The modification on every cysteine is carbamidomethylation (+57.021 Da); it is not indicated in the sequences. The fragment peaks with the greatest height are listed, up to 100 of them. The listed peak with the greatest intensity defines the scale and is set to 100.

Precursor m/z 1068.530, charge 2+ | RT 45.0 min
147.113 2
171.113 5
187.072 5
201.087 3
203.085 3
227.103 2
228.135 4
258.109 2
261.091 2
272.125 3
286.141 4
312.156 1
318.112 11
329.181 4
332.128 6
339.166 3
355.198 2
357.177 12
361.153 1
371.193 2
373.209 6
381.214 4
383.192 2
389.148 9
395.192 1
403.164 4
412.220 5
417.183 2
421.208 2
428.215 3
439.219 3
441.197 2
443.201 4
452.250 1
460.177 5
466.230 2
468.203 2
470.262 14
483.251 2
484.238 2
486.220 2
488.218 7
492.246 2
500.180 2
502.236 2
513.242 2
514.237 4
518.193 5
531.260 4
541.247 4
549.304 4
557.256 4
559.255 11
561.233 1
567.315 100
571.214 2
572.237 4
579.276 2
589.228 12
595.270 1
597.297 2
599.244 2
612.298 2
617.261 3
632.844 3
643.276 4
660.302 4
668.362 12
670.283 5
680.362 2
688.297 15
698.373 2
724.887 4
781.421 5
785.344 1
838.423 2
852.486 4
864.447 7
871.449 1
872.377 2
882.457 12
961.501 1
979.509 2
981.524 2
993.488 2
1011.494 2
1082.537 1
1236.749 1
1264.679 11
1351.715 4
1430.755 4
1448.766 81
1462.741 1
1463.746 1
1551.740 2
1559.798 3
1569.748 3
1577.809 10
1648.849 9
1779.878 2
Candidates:
1. AVGEMAEPSPVSEALTPPPEK | secure
Modified residues: none
Chemical formula: C93H150N22O33S
Matched intensity: 75%
Backbone bonds with an ion: 15 of 20
From protein: Dihydrolipoamide acetyltransferase component of pyruvate dehydrogenase complex (GPY51_15775, A0A6L9JTY4)
Neutral mass: 2135.045 Da
Identified fragments:
- 567.32: y5
- 1448.77: y14
- 688.30: b7
- 470.26: y4
- 357.18: b4
- 668.36: y6
- 1264.68: y12
- 559.26: b6
- 318.11: GEM internal
- 1577.81: y15
- 1648.85: y16
- 389.15: GEMA internal
- 488.22: b5
- 373.21: y3
- 332.13: EMA internal
- 187.07: GE internal
- 670.28: b7-18
- 171.11: b2
- 1430.76: y14-18
- 531.26: a6
- 549.30: y5-18
- 660.30: a7
- 724.89: y14^2
- 286.14: VGE internal
- 541.25: b6-18
- 1351.72: y13
- 228.14: b3
- 381.21: PSPV internal
- 852.49: y8
- 329.18: a4
- 201.09: AE internal
- 339.17: b4-18
- 1559.80: y15-18
- 632.84: y12^2
- 203.09: MA internal
- 1569.75: b16
- 1779.88: y17
- 417.18: VGEM internal
- 981.52: y9
- 872.38: b9
- 597.30: PSPVSE internal
- 371.19: SPVS internal
- 421.21: PPPE internal
- 147.11: y1
- 261.09: EM internal
- 355.20: y3-18
- 484.24: PVSEA internal
- 1551.74: b16-18
- 227.10: EP internal
- 452.25: y4-18
- 785.34: b8

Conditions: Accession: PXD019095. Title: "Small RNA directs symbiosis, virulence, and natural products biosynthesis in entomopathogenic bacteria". The sample is from Photorhabdus laumondii. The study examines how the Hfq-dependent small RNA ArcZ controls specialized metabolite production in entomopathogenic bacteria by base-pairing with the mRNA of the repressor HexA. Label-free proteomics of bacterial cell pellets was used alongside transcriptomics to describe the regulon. The proteins were cleaved with trypsin. Instrument: Q Exactive.